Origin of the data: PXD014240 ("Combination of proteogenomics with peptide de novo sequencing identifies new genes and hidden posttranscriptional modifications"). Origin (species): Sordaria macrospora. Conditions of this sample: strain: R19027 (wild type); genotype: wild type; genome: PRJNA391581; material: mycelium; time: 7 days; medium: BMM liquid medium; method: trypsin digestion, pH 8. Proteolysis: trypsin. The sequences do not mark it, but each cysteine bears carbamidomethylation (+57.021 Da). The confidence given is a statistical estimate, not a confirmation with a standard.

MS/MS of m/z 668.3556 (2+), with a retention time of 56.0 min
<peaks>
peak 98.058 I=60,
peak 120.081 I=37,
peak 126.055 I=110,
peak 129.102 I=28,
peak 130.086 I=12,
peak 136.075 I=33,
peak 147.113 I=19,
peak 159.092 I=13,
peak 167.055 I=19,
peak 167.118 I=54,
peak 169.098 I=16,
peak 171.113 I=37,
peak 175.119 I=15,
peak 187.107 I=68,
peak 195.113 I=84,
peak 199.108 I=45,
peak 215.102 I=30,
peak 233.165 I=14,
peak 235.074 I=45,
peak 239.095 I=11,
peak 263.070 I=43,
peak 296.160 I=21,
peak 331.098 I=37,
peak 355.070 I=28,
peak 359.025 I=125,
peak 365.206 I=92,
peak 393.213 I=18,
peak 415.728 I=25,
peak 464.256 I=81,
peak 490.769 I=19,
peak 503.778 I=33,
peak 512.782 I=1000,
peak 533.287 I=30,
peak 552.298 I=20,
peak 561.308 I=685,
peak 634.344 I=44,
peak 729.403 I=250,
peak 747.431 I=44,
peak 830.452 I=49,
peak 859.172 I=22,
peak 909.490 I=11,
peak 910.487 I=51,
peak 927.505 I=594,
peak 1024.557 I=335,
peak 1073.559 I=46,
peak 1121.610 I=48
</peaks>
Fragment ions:
ion	m/z
y1 +R	175.119
y4 +NFP	533.287
y6 +PV	729.403
y6^2+	365.206
y7 +T	830.452
y7^2+	415.728
y8 +P	927.505
y8^2+	464.256
y9 +P	1024.557
y9^2+	512.782
y10 +P	1121.610
y10^2+	561.308
b2 +DV	215.102
y8-H2O	909.490
y9-H2O^2+	503.778
y10-H2O^2+	552.298
a2	187.107
internal-PP-CO	167.118
internal-PT-CO	171.113
internal-PP	195.113
internal-PT	199.108
internal-PPT	296.160
internal-PPPT	393.213
immonium F	120.081
Shortlist:
- DVPPPTPVNFPR (prob. 99%)
Mods: none; Chemical formula: C62H94N16O17; Mass error: -1.2 ppm; Share of listed intensity explained: 81%; Bond coverage: 7 of 11; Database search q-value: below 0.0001; Organism: Sordaria macrospora; Residues the ladder does not order: D1-V2, P7-V8, N9-P11